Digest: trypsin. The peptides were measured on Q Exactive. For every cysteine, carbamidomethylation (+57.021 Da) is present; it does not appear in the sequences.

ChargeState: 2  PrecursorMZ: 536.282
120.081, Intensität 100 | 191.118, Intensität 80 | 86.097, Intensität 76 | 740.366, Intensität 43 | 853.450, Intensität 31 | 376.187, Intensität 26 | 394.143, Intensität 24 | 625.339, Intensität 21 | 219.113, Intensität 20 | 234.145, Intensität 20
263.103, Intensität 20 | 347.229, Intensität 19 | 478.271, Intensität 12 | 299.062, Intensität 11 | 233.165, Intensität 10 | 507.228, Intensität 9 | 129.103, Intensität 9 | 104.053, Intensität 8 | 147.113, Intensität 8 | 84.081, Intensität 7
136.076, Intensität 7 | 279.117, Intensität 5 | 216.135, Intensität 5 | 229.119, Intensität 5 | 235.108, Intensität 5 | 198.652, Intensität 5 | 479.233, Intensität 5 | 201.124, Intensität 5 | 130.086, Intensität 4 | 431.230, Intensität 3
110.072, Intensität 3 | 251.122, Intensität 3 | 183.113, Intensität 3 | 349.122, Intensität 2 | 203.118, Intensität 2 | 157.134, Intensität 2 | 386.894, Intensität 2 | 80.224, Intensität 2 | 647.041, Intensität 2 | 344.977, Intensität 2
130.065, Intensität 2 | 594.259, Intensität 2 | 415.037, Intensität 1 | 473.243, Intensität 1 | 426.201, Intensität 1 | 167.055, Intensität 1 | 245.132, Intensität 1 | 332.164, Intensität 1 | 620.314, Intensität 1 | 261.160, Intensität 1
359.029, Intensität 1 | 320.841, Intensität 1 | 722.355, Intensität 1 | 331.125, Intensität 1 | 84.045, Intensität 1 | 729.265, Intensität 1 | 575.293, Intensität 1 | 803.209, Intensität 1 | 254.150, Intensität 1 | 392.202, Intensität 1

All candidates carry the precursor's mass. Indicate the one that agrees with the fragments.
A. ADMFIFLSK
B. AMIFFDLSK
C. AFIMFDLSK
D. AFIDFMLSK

D

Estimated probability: 99%
Peak identities: K-NH3 immonium 84.081, L/I immonium 86.097, M immonium 104.053, F immonium 120.081, y1-H2O 129.103, y1-NH3 130.086, y1 147.113, internal LS-H2O 183.113, a2 191.118, internal LS 201.124, y2-H2O 216.135, b2 219.113, internal ID 229.119, internal FI-CO 233.165, y2 234.145, internal DF-CO 235.108, internal ML 245.132, internal FM-CO 251.122, internal FI 261.160, internal DF 263.103, internal FM 279.117, internal MLS 332.164, y3 347.229, internal FID 376.187, internal FML 392.202, internal DFM 394.143, y4 478.271, internal FMLS 479.233, internal IDFM 507.228, y5 625.339, y6-H2O 722.355, y6 740.366, y7 853.450